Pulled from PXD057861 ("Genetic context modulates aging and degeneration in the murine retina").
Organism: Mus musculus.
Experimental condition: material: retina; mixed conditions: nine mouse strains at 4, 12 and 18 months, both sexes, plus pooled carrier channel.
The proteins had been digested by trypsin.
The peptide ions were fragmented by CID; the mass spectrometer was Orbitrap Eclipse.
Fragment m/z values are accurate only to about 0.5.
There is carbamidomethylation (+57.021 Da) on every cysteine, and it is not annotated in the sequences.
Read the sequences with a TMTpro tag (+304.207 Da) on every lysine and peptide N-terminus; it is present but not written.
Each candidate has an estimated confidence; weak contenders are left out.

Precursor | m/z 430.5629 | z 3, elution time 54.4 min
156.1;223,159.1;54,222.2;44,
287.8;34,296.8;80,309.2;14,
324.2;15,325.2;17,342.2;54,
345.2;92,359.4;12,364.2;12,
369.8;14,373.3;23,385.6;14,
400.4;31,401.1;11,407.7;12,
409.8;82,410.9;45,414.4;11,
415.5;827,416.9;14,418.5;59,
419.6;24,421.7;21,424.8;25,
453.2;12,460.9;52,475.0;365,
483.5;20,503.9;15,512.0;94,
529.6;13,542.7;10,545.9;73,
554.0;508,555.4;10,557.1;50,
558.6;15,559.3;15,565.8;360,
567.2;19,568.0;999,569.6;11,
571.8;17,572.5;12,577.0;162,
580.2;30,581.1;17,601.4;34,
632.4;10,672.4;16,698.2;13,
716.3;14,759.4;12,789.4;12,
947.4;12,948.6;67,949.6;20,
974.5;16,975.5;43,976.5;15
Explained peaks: 568.0 = b6++, 475.0 = b5++, 156.1 = y1, 345.2 = b3++, 948.6 = b5, 418.5 = b1, 342.2 = y2, 159.1 = imm(W), 601.4 = y4, 287.8 = b2++, 424.8 = precursor-H2O+++, 419.6 = b1 isotope, 949.6 = b5 isotope
Suggested sequence: IRDMQWH, 0.99
Modifications: only the fixed ones
Theoretical neutral mass: 1288.6671 Da
Precursor mass error: -0.2 ppm
Explained intensity: 41%
Cleavage: one end was not made by the enzyme
Order not fixed by the main ion series: M4-Q5